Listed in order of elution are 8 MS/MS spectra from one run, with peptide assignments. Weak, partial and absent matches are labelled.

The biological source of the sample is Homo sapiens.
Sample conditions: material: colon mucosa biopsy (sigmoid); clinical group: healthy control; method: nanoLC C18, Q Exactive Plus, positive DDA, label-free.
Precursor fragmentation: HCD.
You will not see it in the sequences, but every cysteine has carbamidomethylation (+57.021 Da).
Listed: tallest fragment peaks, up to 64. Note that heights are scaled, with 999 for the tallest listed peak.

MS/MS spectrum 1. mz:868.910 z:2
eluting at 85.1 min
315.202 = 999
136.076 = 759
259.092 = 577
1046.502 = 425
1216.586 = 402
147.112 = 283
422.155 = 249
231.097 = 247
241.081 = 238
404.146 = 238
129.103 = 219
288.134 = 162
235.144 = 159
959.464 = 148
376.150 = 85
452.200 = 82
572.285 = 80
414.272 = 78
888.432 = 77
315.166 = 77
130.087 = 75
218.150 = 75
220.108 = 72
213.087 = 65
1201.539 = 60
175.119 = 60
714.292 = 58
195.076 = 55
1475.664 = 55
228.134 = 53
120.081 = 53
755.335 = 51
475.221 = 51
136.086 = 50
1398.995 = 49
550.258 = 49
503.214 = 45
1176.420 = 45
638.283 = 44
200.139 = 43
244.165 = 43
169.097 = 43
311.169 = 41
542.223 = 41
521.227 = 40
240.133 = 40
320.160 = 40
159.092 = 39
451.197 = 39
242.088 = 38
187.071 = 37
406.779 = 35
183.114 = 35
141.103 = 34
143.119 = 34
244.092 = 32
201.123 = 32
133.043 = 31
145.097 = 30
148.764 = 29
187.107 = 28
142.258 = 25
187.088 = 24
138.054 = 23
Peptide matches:
#1 EEYVGLSAN[Deamidated]QCAVPAK: low, 55%
#2 EEYVGLSANQ[Deamidated]CAVPAK: low, 45%
Too few site-determining ions to place the modification firmly.
Peak identities, taking the likeliest candidate: 129.103 [y1-H2O], 130.087 [y1-NH3], 133.043 [immonium C(cam)], 136.076 [immonium Y], 141.103 [int PA-CO], 147.112 [y1], 169.097 [int PA], 187.071 [int AN[Deamidated]], 200.139 [y2-H2O], 201.123 [y2-NH3], 218.150 [y2], 231.097 [a2], 241.081 [b2-H2O], 244.092 [int N[Deamidated]Q], 259.092 [b2], 315.202 [y3], 320.160 [int YVG], 404.146 [b3-H2O], 414.272 [y4], 422.155 [b3], 503.214 [b4-H2O], 521.227 [b4], 888.432 [y8], 959.464 [y9], 1046.502 [y10], 1216.586 [y12]

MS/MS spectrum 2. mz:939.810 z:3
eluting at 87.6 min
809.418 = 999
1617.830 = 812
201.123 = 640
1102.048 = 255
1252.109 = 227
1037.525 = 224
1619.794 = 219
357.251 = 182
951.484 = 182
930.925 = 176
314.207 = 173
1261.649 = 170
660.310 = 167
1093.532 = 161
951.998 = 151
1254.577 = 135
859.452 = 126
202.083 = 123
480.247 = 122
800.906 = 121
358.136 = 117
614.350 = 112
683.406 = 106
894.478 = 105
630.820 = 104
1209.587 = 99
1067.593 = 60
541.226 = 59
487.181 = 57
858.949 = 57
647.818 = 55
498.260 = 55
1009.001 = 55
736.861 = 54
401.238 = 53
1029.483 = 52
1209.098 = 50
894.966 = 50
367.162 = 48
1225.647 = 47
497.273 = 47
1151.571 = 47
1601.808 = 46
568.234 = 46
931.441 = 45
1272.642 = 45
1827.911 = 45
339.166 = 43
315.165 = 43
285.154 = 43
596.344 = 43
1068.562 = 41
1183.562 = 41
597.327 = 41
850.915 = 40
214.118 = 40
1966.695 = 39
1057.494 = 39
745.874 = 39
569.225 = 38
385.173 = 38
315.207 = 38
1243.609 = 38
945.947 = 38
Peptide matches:
#1 SLLSNVEGDNAVPMQHNNRPTQPLKG as its M+1 isotope: fairly high, 90%
Calculated mass: 2815.4035 Da
Bond coverage: 11 of 25
Peak identities: 201.123 [b2], 202.083 [int SN], 214.118 [int NV], 285.154 [int NAV], 314.207 [b3], 315.165 [int LSN], 358.136 [int GDNA], 401.238 [b4], 497.273 [b5-H2O], 498.260 [b5-NH3], 596.344 [b6-H2O], 597.327 [b6-NH3], 614.350 [b6], 800.906 [y14-NH3++], 809.418 [y14++], 858.949 [y15++], 859.452 [y15++ iso1], 894.478 [y16++], 951.484 [y17++], 1009.001 [y18++], 1029.483 [b10], 1037.525 [y19++], 1093.532 [y20-NH3++], 1102.048 [y20++], 1151.571 [y21++], 1243.609 [y23-NH3++], 1252.109 [y23++], 1617.830 [y14]

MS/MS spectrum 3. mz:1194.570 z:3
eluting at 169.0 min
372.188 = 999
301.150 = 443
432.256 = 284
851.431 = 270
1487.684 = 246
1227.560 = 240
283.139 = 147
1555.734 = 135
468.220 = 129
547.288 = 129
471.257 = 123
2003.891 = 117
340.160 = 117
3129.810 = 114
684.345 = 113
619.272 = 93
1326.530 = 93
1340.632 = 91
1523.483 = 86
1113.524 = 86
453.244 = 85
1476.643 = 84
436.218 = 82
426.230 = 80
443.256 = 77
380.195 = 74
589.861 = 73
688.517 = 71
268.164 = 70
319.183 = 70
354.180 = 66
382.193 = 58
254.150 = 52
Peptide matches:
#1 ATQAVPAPNQQPEVFCNQIFINNEWHDAVSR as its M+1 isotope: medium, 75%
Peak identities: 268.164 [int AVP], 283.139 [b3-H2O], 301.150 [b3], 340.160 [int PNQ], 354.180 [b4-H2O], 372.188 [b4], 380.195 [int PAPN], 432.256 [y4], 453.244 [b5-H2O], 468.220 [int PNQQ], 471.257 [b5], 547.288 [y5], 684.345 [y6], 1113.524 [y9], 1227.560 [y10], 1340.632 [y11], 1487.684 [y12], 1555.734 [y26++]

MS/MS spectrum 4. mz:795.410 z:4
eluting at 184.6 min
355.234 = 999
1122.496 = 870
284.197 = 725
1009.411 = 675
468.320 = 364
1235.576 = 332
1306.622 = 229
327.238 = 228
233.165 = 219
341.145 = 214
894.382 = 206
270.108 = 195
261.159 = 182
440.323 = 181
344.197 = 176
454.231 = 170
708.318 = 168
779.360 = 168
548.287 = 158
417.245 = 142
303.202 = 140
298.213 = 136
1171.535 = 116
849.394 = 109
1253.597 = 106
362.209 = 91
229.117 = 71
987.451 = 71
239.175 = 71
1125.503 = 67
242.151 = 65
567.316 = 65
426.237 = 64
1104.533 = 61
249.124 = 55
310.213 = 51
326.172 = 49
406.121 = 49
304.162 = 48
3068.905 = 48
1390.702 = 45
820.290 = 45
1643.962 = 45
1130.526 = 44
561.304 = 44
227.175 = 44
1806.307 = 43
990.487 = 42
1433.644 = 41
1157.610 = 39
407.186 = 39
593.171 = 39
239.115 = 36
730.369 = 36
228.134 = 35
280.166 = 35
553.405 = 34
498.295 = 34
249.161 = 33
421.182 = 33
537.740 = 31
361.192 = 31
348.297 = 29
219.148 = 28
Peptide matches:
#1 [Carbamyl]-NQIIVDLVEQ[Deamidated]QHKGIIAILDDACMNVGK: very low, 25%
#2 [Carbamyl]-NQIIVDLVEQQ[Deamidated]HKGIIAILDDACMNVGK: very low, 25%
#3 [Carbamyl]-NQ[Deamidated]IIVDLVEQQHKGIIAILDDACMNVGK: very low, 20%
#4 [Carbamyl]-N[Deamidated]QIIVDLVEQQHKGIIAILDDACMNVGK: very low, 15%
Too few site-determining ions to place the modification firmly.
Peak identities, taking the likeliest candidate: 284.197 [int GII], 298.213 [int IIA], 303.202 [y3], 355.234 [int QII], 406.121 [int CMN], 417.245 [y4], 548.287 [y5], 708.318 [y6], 779.360 [y7], 894.382 [y8], 1009.411 [y9], 1122.496 [y10], 1235.576 [y11], 1306.622 [y12]

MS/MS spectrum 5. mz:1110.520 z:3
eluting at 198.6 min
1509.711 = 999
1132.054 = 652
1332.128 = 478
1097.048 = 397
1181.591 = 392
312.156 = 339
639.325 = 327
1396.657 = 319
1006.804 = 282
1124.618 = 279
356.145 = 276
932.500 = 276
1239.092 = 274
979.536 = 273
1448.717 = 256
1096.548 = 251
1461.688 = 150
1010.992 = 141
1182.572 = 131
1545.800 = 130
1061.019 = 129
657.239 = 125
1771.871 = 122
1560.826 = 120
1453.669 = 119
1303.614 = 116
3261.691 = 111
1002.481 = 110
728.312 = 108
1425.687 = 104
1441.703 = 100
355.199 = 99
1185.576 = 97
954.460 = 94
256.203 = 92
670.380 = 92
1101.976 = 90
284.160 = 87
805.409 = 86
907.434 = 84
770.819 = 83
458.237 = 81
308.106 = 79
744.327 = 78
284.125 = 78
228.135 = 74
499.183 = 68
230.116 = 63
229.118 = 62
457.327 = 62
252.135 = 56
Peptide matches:
#1 DPVPEEGEDVAATISATETLSEEEQEELRR: fairly high, 90%
Calculated mass: 3328.5430 Da
Bond coverage: 9 of 29
Peak identities: 284.160 [a3], 312.156 [b3], 356.145 [int PEE], 657.239 [int PEEGED], 1006.804 [y27+++], 1061.019 [y18++], 1096.548 [y19++], 1097.048 [y19++ iso1], 1132.054 [y20++], 1181.591 [y21++], 1239.092 [y22++], 1303.614 [y23++], 1332.128 [y24++], 1396.657 [y25++], 1509.711 [y27++]

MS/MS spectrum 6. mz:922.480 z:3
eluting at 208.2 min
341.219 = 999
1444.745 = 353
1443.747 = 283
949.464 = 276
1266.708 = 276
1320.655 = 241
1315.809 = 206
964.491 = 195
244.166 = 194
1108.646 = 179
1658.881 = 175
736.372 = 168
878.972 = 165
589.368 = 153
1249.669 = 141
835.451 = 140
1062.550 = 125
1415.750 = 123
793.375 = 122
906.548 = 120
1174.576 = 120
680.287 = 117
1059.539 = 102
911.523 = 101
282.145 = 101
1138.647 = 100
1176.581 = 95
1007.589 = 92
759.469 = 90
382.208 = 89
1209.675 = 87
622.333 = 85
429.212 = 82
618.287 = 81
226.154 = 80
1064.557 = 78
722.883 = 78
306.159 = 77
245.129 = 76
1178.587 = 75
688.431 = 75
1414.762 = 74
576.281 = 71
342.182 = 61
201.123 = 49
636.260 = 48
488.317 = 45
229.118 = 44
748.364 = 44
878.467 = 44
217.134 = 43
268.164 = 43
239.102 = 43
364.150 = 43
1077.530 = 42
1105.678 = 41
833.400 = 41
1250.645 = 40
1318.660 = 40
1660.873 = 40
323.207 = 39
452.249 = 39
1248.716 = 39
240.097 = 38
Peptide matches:
#1 N[Deamidated]SKSTYIKSPPFFENLTLDLQPPK: medium, 70%
#2 NSKSTYIKSPPFFENLTLDLQPPK as its M+1 isotope: very low, 20%
The 1 Da shift has two readings: isotope or deamidation.
Peak identities, taking the likeliest candidate: 226.154 [y2-H2O], 244.166 [y2], 282.145 [int SPP], 323.207 [y3-H2O], 341.219 [y3], 342.182 [int PPF], 429.212 [int SPPF], 452.249 [y4-NH3], 748.364 [int PFFENL], 878.467 [y15++], 911.523 [y8], 1138.647 [y10], 1249.669 [y11-H2O], 1414.762 [y12], 1658.881 [y14]

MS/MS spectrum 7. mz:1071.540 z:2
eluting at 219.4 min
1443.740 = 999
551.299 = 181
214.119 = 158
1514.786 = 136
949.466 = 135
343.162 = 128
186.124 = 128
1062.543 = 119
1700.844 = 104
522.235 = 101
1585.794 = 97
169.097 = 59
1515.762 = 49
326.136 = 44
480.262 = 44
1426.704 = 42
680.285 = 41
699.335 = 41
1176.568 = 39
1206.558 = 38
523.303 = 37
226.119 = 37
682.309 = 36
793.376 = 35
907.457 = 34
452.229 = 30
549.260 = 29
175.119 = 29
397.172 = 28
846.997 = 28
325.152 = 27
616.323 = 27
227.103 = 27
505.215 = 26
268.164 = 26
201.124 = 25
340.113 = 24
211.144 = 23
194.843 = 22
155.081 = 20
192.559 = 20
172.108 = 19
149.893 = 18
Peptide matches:
#1 NVEVDAAPGLNLGVIMNEMR: high, 99%
Calculated mass: 2141.0609 Da
Bond coverage: 12 of 19
Peak identities: 155.081 [int PG], 169.097 [int AP], 175.119 [y1], 186.124 [a2], 214.119 [b2], 226.119 [int APG], 268.164 [int PGL], 325.152 [b3-H2O], 326.136 [b3-NH3], 343.162 [b3], 680.285 [y5], 682.309 [b7-NH3], 699.335 [b7], 793.376 [y6], 949.466 [y8], 1062.543 [y9], 1176.568 [y10], 1426.704 [y13-NH3], 1443.740 [y13], 1514.786 [y14], 1585.794 [y15], 1700.844 [y16]

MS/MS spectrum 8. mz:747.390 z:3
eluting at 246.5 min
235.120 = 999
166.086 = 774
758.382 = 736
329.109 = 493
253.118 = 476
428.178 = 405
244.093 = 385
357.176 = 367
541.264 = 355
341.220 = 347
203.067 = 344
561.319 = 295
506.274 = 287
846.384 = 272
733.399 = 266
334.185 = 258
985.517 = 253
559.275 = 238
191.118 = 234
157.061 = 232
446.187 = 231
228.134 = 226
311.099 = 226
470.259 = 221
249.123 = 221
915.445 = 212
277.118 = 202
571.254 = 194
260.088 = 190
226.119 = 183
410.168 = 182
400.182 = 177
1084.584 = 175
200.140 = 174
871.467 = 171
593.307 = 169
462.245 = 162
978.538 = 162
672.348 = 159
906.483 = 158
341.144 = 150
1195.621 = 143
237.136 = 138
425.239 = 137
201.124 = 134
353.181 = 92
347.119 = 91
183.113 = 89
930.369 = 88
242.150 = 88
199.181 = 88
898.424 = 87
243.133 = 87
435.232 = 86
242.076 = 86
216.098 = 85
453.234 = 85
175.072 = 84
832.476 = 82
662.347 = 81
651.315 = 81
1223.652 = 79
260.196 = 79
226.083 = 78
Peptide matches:
#1 SDGSVLLNQ[Deamidated]LQVNLPHVTASF: low, 55%
#2 SDGSVLLN[Deamidated]QLQVNLPHVTASF: low, 45%
Too few site-determining ions to place the modification firmly.
Peak identities, taking the likeliest candidate: 166.086 [y1], 175.072 [a2], 183.113 [int VT-H2O], 200.140 [int LN-CO], 201.124 [int VT], 203.067 [b2], 216.098 [int NQ[Deamidated]-CO], 228.134 [int LN], 235.120 [int PH], 237.136 [int HV], 242.076 [b3-H2O], 242.150 [int LQ], 243.133 [int Q[Deamidated]L], 244.093 [int NQ[Deamidated]], 253.118 [y2], 260.088 [b3], 329.109 [b4-H2O], 334.185 [int PHV], 341.220 [int LLN], 347.119 [b4], 357.176 [int LNQ[Deamidated]], 428.178 [b5-H2O], 435.232 [int PHVT], 446.187 [b5], 462.245 [int NLPH], 470.259 [int LLNQ[Deamidated]], 506.274 [int PHVTA], 541.264 [b6-H2O], 559.275 [b6], 593.307 [int PHVTAS], 672.348 [b7], 758.382 [y7], 871.467 [y8], 898.424 [b9-NH3], 915.445 [b9], 985.517 [y9], 1084.584 [y10], 1195.621 [y11-NH3]